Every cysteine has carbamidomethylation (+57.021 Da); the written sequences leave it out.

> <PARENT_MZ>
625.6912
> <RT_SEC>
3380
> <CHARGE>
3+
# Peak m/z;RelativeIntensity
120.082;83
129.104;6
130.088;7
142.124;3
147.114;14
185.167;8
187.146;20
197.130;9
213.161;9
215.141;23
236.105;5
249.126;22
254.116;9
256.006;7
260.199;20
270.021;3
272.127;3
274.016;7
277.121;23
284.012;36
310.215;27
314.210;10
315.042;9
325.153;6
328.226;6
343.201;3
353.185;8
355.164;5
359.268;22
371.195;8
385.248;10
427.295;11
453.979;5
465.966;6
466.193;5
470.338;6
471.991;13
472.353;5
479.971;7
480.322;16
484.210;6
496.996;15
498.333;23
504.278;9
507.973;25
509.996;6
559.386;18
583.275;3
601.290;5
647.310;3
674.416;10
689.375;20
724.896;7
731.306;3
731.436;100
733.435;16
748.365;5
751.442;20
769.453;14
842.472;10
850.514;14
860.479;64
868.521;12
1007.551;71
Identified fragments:
m/z 147.114: y1 +K
m/z 260.199: y2 +L
m/z 359.268: y3 +V
m/z 472.353: y4 +I
m/z 559.386: y5 +S
m/z 674.416: y6 +D
m/z 731.436: y7 +G
m/z 860.479: y8 +E
m/z 1007.551: y9 +F
m/z 504.278: y9^2
m/z 689.375: y13^2
m/z 724.896: y14^2 +A
m/z 215.141: b2 +LT
m/z 328.226: b3 +L
m/z 427.295: b4 +V
m/z 498.333: b5 +A
m/z 769.453: b8 +PSS
m/z 868.521: b9 +V
m/z 129.104: y1-18
m/z 130.088: y1-17
m/z 842.472: y8-18
m/z 197.130: b2-18
m/z 310.215: b3-18
m/z 480.322: b5-18
m/z 751.442: b8-18
m/z 850.514: b9-18
m/z 187.146: a2
m/z 470.338: a5
m/z 185.167: internal LV-28
m/z 213.161: internal LV
m/z 249.126: internal FE-28
m/z 254.116: internal PSS-18
m/z 272.127: internal PSS
m/z 277.121: internal FE
m/z 314.210: internal TLV
m/z 371.195: internal PSSV
m/z 385.248: internal TLVA
m/z 647.310: internal PSSVFE
m/z 120.082: Imm-F
Proposed sequence: LTLVAPSSVFEGDSIVLK
Confidence: 99%
Other possibilities: none
Modifications: none
Molecular formula: C86H143N19O27
Theoretical neutral mass: 1874.0401 Da
Protein: Fc receptor-like protein 2 (FCRL2, Q96LA5)
Species: Homo sapiens
Neutral mass: 1874.052 Da

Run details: The sample comes from Homo sapiens. Fragmentation used: HCD.